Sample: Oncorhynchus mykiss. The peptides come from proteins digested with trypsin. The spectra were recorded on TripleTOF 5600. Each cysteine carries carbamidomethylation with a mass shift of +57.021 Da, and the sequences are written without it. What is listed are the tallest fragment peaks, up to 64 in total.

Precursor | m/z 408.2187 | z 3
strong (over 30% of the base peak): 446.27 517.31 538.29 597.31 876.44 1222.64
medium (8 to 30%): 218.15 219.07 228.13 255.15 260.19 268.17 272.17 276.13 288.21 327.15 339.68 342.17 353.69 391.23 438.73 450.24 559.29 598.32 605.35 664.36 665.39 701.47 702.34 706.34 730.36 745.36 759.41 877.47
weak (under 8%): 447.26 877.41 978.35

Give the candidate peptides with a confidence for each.
FAKPDFADLAK (confident, 99%)

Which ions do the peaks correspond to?
y2 218.15
y4 446.27
y5 517.31
y6 664.36
y8 876.44
y8^2+ 438.73
y10^2+ 538.29
b5 559.29
parent 1222.64

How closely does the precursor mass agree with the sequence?
The calculated m/z comes out at 408.2204, for an error of -4.2 ppm.

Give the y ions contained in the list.
y2, y4, y5, y6, y8 and y10.

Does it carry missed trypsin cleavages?
It has none.